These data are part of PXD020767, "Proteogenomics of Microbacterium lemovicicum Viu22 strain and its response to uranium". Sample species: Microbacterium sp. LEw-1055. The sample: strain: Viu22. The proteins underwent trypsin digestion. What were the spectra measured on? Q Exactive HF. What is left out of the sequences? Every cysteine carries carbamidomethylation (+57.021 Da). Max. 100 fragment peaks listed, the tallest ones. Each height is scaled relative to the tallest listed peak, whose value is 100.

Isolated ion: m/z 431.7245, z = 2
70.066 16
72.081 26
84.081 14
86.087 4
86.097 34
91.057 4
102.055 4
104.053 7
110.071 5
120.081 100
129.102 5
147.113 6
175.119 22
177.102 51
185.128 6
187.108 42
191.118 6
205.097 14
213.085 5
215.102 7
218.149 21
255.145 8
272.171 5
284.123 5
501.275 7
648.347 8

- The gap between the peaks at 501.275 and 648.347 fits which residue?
  Peak-to-peak difference 147.072; matches phenylalanine (F), residue mass 147.068.

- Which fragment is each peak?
  175.119 [y1 +R], 272.171 [y2 +P], 501.275 [y5 +ASA], 648.347 [y6 +F], 215.102 [b2 +DV], 255.145 [y2-NH3], 187.108 [a2], 70.066 [imm. P], 72.081 [imm. V], 120.081 [imm. F]

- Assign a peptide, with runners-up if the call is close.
  DVFASAPR
Posterior probability: 98%

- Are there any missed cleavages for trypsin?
  None.

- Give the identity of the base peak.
  The signal at m/z 120.081 corresponds to imm. F, namely the immonium ion of phenylalanine.